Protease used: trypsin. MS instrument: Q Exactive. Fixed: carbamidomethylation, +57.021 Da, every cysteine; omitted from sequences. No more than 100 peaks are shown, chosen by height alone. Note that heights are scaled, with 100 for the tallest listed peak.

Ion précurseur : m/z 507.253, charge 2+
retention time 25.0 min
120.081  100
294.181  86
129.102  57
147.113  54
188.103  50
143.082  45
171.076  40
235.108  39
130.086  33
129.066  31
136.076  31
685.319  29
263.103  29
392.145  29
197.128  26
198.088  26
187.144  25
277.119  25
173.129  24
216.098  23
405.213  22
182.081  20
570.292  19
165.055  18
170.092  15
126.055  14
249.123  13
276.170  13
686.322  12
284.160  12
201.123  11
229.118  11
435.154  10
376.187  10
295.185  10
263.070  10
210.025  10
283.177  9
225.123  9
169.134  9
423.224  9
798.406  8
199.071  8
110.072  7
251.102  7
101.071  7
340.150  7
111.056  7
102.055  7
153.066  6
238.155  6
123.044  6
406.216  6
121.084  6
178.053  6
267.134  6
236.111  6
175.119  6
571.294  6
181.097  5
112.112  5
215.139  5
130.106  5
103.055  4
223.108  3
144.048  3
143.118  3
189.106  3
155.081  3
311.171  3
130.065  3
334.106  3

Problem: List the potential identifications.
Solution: NTIDFEFK, probability 0.99

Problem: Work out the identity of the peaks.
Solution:
102.06 → immonium E
120.08 → immonium F
121.08 → immonium F isotope
129.10 → y(1)-H2O
130.09 → y(1)-NH3
130.11 → y(1)-H2O isotope
147.11 → y(1)
188.10 → a(2)
189.11 → a(2) isotope
198.09 → b(2)-H2O
199.07 → b(2)-NH3
216.10 → b(2)
276.17 → y(2)-H2O
294.18 → y(2)
295.19 → y(2) isotope
311.17 → b(3)-H2O
376.19 → IDF internal
392.15 → DFE internal
405.21 → y(3)-H2O
406.22 → y(3)-H2O isotope
423.22 → y(3)
570.29 → y(4)
571.29 → y(4) isotope
685.32 → y(5)
686.32 → y(5) isotope
798.41 → y(6)

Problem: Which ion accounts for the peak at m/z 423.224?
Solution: The ion observed at m/z 423.224 is y(3). It represents the last 3 residues (EFK), charge 1+.

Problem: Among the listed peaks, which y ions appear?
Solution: y1, y2, y3, y4, y5 and y6.

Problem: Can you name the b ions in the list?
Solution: b2.